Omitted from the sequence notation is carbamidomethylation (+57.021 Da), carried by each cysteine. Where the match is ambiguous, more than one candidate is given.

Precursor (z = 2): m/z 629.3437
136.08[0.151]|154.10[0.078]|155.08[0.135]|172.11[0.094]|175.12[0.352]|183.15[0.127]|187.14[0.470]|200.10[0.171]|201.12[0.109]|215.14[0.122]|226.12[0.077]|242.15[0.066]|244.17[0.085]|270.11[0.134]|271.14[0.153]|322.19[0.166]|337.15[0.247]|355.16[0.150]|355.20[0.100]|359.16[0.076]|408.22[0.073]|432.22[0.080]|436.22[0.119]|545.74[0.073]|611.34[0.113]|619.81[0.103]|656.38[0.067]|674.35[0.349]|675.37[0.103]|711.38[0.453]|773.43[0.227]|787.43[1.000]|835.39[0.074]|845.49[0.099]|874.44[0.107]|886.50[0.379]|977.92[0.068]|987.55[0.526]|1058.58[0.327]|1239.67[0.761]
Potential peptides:
1. QAATVLQELER 0.99
Calculated mass: 1256.6725 Da | Mass error: +0.3 ppm | Share of listed intensity explained: 45% | Bonds covered: 6 of 10 | Specificity: one end was not made by the enzyme
Annotated peaks:
136.08[0.151] unassigned|154.10[0.078] unassigned|155.08[0.135] unassigned|172.11[0.094] a2|175.12[0.352] y1|183.15[0.127] unassigned|187.14[0.470] unassigned|200.10[0.171] b2|201.12[0.109] internal-TV|215.14[0.122] unassigned|226.12[0.077] unassigned|242.15[0.066] internal-LQ|244.17[0.085] unassigned|270.11[0.134] unassigned|271.14[0.153] b3|322.19[0.166] unassigned|337.15[0.247] unassigned|355.16[0.150] b4-NH3|355.20[0.100] unassigned|359.16[0.076] unassigned|408.22[0.073] unassigned|432.22[0.080] unassigned|436.22[0.119] unassigned|545.74[0.073] unassigned|611.34[0.113] unassigned|619.81[0.103] unassigned|656.38[0.067] unassigned|674.35[0.349] y5|675.37[0.103] unassigned|711.38[0.453] unassigned|773.43[0.227] unassigned|787.43[1.000] y6|835.39[0.074] unassigned|845.49[0.099] unassigned|874.44[0.107] unassigned|886.50[0.379] y7|977.92[0.068] unassigned|987.55[0.526] y8|1058.58[0.327] y9|1239.67[0.761] unassigned

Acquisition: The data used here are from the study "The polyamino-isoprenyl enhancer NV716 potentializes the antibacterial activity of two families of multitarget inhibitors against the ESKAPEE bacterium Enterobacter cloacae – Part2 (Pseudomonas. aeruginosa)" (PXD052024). The sample was taken from Pseudomonas aeruginosa BWHPSA046. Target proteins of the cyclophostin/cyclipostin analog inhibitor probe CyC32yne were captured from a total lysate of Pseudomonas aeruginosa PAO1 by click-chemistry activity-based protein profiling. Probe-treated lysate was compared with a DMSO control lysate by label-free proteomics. Recorded for this sample: strain: PAO1; material: total cell lysate; extract: streptavidin enrichment of desthiobiotin-clicked proteins. Cleaved with trypsin. Source instrument: Q Exactive Plus. The software merged each recognised isotope cluster into one peak at charge 1.